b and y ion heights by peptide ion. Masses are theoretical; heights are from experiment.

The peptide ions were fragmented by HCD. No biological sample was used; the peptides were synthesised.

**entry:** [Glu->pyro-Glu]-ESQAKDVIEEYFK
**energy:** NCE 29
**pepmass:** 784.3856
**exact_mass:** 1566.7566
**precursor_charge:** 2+
#	Peak m/z	relative abundance	label
1	147.11	50	y1
2	199.07	3	b2
3	294.18	91	y2
4	327.13	95	b3
5	398.17	41	b4
6	427.22	3	b8^2+
7	457.24	57	y3
8	491.75	7	b9^2+
9	526.26	7	b5
10	556.27	6	b10^2+
11	585.81	29	y9^2+
12	586.29	53	y4
13	621.32	17	y10^2+
14	641.29	51	b6
15	685.35	5	y11^2+
16	715.33	47	y5
17	728.87	2	y12^2+
18	740.36	44	b7
19	828.41	50	y6
20	853.44	26	b8
21	927.48	34	y7
22	982.48	19	b9
23	1042.51	100	y8
24	1111.53	35	b10
25	1170.60	30	y9
26	1241.64	15	y10
27	1274.59	19	b11
28	1421.66	6	b12

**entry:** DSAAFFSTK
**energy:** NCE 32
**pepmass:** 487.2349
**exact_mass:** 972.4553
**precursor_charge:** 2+
#	Peak m/z	relative abundance	label
1	147.11	11	y1
2	203.07	42	b2
3	248.16	24	y2
4	274.10	25	b3
5	315.17	4	y5^2+
6	335.19	51	y3
7	345.14	10	b4
8	482.26	52	y4
9	492.21	1	b5
10	629.33	80	y5
11	700.37	100	y6
12	771.40	65	y7
13	858.44	2	y8

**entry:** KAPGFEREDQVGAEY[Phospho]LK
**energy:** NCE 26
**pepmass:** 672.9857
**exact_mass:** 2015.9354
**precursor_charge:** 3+
#	Peak m/z	relative abundance	label
1	147.11	3	y1
2	200.14	16	b2
3	260.20	1	y2
4	503.23	2	y3
5	515.75	9	b9^2+
6	579.78	2	b10^2+
7	629.31	4	b11^2+
8	632.27	2	y4
9	693.34	1	b13^2+
10	694.32	1	y11^2+
11	703.31	1	y5
12	757.87	2	b14^2+
13	758.84	2	y12^2+
14	760.33	9	y6
15	832.37	3	y13^2+
16	859.40	2	y7
17	860.88	12	y14^2+
18	879.38	3	b15^2+
19	909.41	100	y15^2+
20	935.92	4	b16^2+
21	944.93	23	y16^2+
22	987.45	2	y8

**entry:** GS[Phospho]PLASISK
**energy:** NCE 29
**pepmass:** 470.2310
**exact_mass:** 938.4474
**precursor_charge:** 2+
#	Peak m/z	relative abundance	label
1	147.11	40	y1
2	225.03	8	b2
3	234.14	57	y2
4	347.23	6	y3
5	358.22	71	y7^2+
6	434.26	37	y4
7	505.30	88	y5
8	618.38	100	y6
9	715.43	36	y7